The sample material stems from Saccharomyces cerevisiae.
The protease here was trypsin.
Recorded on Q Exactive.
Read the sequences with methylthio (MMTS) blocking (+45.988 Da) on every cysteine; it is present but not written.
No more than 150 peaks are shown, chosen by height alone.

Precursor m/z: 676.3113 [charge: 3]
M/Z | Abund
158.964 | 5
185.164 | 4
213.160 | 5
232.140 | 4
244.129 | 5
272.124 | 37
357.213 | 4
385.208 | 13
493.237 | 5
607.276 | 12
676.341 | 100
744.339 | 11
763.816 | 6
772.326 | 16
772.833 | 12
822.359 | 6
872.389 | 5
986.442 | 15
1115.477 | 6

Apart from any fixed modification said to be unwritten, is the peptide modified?
No, none.

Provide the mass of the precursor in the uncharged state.
A neutral mass of 2025.912 Da follows from (m/z − 1.00728) × 3.

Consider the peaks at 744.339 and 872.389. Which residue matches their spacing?
With a residue mass of 128.059, glutamine (Q) matches the gap of 128.050.

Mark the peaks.
232.140 y(2) +GR | 493.237 y(5) +SSS | 607.276 y(6) +N | 744.339 y(7) +H | 872.389 y(8) +Q | 986.442 y(9) +N | 1115.477 y(10) +E | 772.326 y(15)(2+) | 272.124 b(3) +GDV | 385.208 b(4) +L | 763.816 y(15)-NH3(2+) | 244.129 a(3) | 357.213 a(4) | 185.164 internal VL-CO | 213.160 internal VL | 772.833 y(15)(2+) iso1

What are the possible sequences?
* GDVLVGGENAENQHNSSSGR, 0.99

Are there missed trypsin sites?
No.

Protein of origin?
Arrestin-related trafficking adapter 5 (ART5, P53244), residues 117 to 136.